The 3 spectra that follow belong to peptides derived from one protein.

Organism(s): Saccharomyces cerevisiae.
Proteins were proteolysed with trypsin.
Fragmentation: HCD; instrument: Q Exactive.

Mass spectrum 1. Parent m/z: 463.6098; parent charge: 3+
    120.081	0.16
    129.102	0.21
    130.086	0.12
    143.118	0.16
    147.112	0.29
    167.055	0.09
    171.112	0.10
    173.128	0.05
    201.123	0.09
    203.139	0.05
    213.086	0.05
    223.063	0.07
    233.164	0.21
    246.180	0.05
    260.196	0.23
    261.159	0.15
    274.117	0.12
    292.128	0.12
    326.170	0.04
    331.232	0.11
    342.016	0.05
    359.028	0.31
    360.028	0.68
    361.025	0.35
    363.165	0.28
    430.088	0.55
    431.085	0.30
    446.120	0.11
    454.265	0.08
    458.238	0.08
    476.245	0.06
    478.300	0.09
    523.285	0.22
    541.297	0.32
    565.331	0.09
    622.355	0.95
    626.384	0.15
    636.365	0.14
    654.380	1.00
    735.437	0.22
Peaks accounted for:
| m/z | ion |
|---|---|
| 147.112 | y1 +K |
| 260.196 | y2 +L |
| 331.232 | y3 +A |
| 478.300 | y4 +F |
| 565.331 | y5 +S |
| 622.355 | y6 +G |
| 735.437 | y7 +I |
| 454.265 | b4 |
| 541.297 | b5 +S |
| 654.380 | b6 +L |
| 129.102 | y1-H2O |
| 130.086 | y1-NH3 |
| 523.285 | b5-H2O |
| 636.365 | b6-H2O |
| 626.384 | a6 |
| 143.118 | int(IG-CO) |
| 171.112 | int(IG) |
| 173.128 | int(IS-CO) |
| 201.123 | int(IS) |
| 213.086 | int(PD) |
| 274.117 | int(GSF-H2O) |
| 292.128 | int(GSF) |
| 326.170 | int(PDI) |
| 363.165 | int(GSFA) |
| 120.081 | imm F |
Suggested sequence: KPDISLIGSFALK, confident, 99%

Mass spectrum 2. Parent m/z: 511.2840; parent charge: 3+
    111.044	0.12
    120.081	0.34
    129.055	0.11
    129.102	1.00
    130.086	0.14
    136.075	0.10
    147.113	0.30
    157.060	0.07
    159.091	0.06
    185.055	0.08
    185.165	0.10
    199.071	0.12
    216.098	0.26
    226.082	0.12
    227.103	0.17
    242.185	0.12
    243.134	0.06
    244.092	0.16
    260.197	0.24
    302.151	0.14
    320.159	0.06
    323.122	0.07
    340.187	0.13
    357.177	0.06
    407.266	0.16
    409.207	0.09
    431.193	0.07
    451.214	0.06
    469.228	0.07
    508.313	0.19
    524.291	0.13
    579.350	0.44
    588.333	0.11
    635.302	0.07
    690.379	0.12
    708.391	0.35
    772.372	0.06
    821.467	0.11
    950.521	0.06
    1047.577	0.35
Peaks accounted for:
| m/z | ion |
|---|---|
| 147.113 | y1 +K |
| 260.197 | y2 +L |
| 407.266 | y3 +F |
| 508.313 | y4 +T |
| 579.350 | y5 +A |
| 708.391 | y6 +E |
| 821.467 | y7 +L |
| 950.521 | y8 +E |
| 1047.577 | y9 +P |
| 524.291 | y9^2 |
| 588.333 | y10^2 +K |
| 244.092 | b2 +NE |
| 357.177 | b3 +L |
| 129.102 | y1-H2O |
| 130.086 | y1-NH3 |
| 242.185 | y2-H2O |
| 690.379 | y6-H2O |
| 226.082 | b2-H2O |
| 216.098 | a2 |
| 227.103 | int(PE) |
| 243.134 | int(EL) |
| 302.151 | int(ATF-H2O) |
| 320.159 | int(ATF) |
| 340.187 | int(PEL) |
| 469.228 | int(PELE) |
| 120.081 | imm F |
Suggested sequence: NELKPELEATFLK, confident, 99%

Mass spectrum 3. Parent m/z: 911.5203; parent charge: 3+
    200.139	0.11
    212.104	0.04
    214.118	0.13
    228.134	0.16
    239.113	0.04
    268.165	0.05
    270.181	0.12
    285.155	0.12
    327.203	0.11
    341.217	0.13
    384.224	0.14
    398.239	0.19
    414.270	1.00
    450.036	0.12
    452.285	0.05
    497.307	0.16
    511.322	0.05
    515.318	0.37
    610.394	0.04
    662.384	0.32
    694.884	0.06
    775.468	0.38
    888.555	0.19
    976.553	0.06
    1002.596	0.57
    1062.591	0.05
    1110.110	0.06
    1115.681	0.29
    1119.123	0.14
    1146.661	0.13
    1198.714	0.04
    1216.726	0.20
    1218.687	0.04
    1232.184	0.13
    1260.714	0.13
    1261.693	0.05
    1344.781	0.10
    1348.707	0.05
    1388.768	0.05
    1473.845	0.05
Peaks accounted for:
| m/z | ion |
|---|---|
| 414.270 | y4 |
| 515.318 | y5 +T |
| 662.384 | y6 +F |
| 775.468 | y7 +L |
| 888.555 | y8 +L |
| 1002.596 | y9 +N |
| 1115.681 | y10 +I |
| 1216.726 | y11 +T |
| 1344.781 | y12 +Q |
| 1232.184 | y22^2 |
| 270.181 | b3 +VAV |
| 384.224 | b4 +N |
| 497.307 | b5 +L |
| 610.394 | b6 +L |
| 976.553 | b9 +QTH |
| 1146.661 | b11 +GL |
| 1260.714 | b12 +N |
| 1388.768 | b13 +Q |
| 694.884 | b13^2 |
| 1198.714 | y11-H2O |
| 1110.110 | y20-NH3^2 |
| 200.139 | int(NL-CO) |
| 214.118 | int(VN) |
| 228.134 | int(NL) |
| 239.113 | int(TH) |
| 268.165 | int(PGL) |
| 285.155 | int(AVN) |
| 327.203 | int(VNL) |
| 341.217 | int(NLL) |
| 398.239 | int(AVNL) |
Suggested sequence: VAVNLLQTHGLNQQTINLLFTPGLK, confident, 99%

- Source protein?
  U3 small nucleolar RNA-associated protein 22 (UTP22, P53254).

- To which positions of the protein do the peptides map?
  KPDISLIGSFALK (180-192), NELKPELEATFLK (872-884), VAVNLLQTHGLNQQTINLLFTPGLK (1070-1094).

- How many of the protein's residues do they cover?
  The peptides include 51 of the 1237 residues of the protein (4%).